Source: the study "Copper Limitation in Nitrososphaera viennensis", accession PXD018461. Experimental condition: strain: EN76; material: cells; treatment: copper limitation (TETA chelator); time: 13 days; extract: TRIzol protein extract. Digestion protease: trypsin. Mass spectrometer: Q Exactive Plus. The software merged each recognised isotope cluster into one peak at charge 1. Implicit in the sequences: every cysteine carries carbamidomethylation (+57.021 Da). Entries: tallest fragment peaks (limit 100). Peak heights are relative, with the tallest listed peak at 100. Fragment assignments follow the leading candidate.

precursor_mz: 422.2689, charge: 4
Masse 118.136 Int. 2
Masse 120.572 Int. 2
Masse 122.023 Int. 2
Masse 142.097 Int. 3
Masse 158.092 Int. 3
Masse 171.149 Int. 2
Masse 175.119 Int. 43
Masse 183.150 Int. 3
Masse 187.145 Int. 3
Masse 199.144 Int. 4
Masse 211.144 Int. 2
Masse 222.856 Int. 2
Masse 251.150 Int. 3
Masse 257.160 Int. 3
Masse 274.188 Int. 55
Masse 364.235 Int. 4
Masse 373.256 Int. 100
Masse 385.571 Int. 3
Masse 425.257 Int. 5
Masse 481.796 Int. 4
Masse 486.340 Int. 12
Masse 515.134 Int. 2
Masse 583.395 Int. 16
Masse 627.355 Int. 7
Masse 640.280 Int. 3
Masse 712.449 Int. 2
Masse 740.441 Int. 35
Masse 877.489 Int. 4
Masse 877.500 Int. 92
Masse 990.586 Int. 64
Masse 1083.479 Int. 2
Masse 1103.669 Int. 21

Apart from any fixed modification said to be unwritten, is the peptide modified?
Negative.

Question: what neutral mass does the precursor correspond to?
By the relation M = (m/z − 1.00728) × 4, M is 1685.046 Da.

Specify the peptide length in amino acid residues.
Length: 16 residues.

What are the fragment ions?
175.119 [y1] | 274.188 [y2] | 373.256 [y3] | 486.340 [y4] | 583.395 [y5] | 627.355 [b7] | 740.441 [b8] | 877.500 [b9] | 990.586 [b10] | 1103.669 [b11] | 158.092 [y1-NH3] | 257.160 [y2-NH3] | 712.449 [a8] | 171.149 [internal-VV-CO] | 183.150 [internal-IP-CO] | 199.144 [internal-VV] | 211.144 [internal-IP] | 251.150 [internal-IH] | 364.235 [internal-IHI]

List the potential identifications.
IRGGSGVIHIIPLVVR (confident)

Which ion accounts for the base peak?
The peak at m/z 373.256 belongs to y3, i.e. the last 3 residues (VVR), charge 1+.

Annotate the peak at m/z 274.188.
m/z 274.188 is labelled y2, which refers to the last 2 residues (VR), charge 1+.